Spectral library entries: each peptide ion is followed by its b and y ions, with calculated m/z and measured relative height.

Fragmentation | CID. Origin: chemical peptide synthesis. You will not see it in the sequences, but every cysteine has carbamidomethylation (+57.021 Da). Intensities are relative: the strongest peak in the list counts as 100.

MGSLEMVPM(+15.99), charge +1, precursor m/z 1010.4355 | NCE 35
362.174 3 y3
493.215 1 y4
518.228 4 b5
649.268 7 b6
748.337 100 b7
845.390 3 b8

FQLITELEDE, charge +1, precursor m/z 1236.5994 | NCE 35
389.218 4 b3
502.302 6 b4
505.214 4 y4
603.350 5 b5
634.257 5 y5
732.393 42 b6
735.304 31 y6
845.477 54 b7
848.388 18 y7
961.472 20 y8
974.519 92 b8
1089.531 100 y9

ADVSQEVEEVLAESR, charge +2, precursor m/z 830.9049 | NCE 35
262.151 33 y2
286.140 2 b3
373.172 10 b4
391.194 44 y3
462.231 100 y4
501.230 9 b5
575.315 83 y5
630.273 19 b6
644.823 4 y11++
674.383 28 y6
688.339 14 y12++
729.341 33 b7
737.873 12 y13++
803.426 31 y7
858.384 12 b8
932.468 68 y8
987.427 21 b9
1031.537 44 y9
1086.495 57 b10
1160.579 32 y10
1199.579 79 b11
1270.616 54 b12
1288.638 11 y11
1375.670 12 y12
1399.659 38 b13
1486.691 5 b14

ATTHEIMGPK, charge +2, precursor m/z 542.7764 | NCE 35
173.092 2 b2
244.166 2 y2
301.187 13 y3
406.210 50 y7++
411.199 6 b4
421.197 1 b8++
432.228 14 y4
456.734 100 y8++
469.724 4 b9++
507.258 28 y9++
545.312 1 y5
653.325 7 b6
674.354 44 y6
784.366 13 b7
811.413 31 y7
841.387 7 b8
912.461 21 y8
938.440 2 b9

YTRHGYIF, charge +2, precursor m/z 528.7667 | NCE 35
166.086 4 y1
279.170 9 y2
389.685 38 b6++
396.711 2 y6++
421.219 3 b3
446.227 100 b7++
447.235 29 y7++
499.255 1 y4
558.278 5 b4
615.300 4 b5
636.314 2 y5
778.363 27 b6
792.415 3 y6
891.447 7 b7

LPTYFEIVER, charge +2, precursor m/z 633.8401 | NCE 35
211.144 5 b2
304.162 8 y2
312.192 4 b3
396.716 3 y6++
403.230 20 y3
475.255 9 b4
478.248 2 y7++
516.314 17 y4
528.772 4 y8++
577.298 100 y9++
622.324 9 b5
645.357 20 y5
751.366 10 b6
792.425 56 y6
864.450 3 b7
955.488 24 y7
963.519 5 b8
1056.536 31 y8
1092.561 5 b9
1153.589 5 y9

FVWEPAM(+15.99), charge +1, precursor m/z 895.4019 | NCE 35
334.143 100 y3
433.223 3 b3
463.186 12 y4
562.266 18 b4
649.265 26 y5
659.319 4 b5
730.356 19 b6

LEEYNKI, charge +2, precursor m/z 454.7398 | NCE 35
132.102 2 y1
243.134 50 b2
260.197 3 y2
269.155 2 y4++
333.676 4 y5++
372.177 14 b3
374.240 10 y3
389.193 12 b6++
398.198 5 y6++
535.240 5 b4
537.303 20 y4
649.283 6 b5
666.346 100 y5
777.378 10 b6
795.388 12 y6